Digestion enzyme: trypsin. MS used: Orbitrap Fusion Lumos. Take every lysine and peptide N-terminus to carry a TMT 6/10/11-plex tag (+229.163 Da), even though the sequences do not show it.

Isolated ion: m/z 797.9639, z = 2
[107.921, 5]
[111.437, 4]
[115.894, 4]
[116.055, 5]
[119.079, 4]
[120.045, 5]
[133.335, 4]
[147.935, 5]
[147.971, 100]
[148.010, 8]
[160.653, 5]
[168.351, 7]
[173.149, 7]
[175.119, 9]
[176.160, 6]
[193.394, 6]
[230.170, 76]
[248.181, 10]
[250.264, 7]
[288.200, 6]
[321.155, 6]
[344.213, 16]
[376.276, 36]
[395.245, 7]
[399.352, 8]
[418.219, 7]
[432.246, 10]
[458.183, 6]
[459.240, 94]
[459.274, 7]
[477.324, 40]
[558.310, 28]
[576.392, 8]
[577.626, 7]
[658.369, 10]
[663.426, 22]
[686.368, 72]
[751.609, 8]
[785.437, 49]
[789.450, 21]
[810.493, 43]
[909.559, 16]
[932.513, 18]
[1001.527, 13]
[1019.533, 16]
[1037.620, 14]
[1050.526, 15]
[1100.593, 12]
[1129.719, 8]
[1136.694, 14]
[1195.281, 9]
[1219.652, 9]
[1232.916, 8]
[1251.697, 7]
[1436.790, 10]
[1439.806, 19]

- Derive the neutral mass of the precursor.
  Subtract 1.00728 from the m/z and multiply the result by 2: 1593.913 Da.

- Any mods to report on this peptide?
  None.

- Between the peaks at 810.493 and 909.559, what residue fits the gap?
  gap=99.066; residue=valine (V); residue mass=99.068

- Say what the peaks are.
  376.28 y1, 477.32 y2, 576.39 y3, 663.43 y4, 810.49 y5, 909.56 y6, 1037.62 y7, 1136.69 y8, 344.21 b1, 459.24 b2, 558.31 b3, 686.37 b4, 785.44 b5, 932.51 b6, 1019.53 b7, 1219.65 b9, 1001.53 b7-H2O, 1100.59 b8-H2O, 658.37 a4, 789.45 parent-NH3²⁺, 230.17 tag ion

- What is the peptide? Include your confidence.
  NDVQVFSVTK
P(correct): 99%
Other contenders: none

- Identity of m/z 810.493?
  The ion y5 gives the peak at m/z 810.493; it corresponds to the last 5 residues (FSVTK), charge 1+.

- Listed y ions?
  y1, y2, y3, y4, y5, y6, y7 and y8.

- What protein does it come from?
  Nucleoside-triphosphatase, cancer-related (A0A8C0RWN5), residues 216 to 225; number of other genes with the same peptide: 2.

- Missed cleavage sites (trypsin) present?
  Missed sites: 0.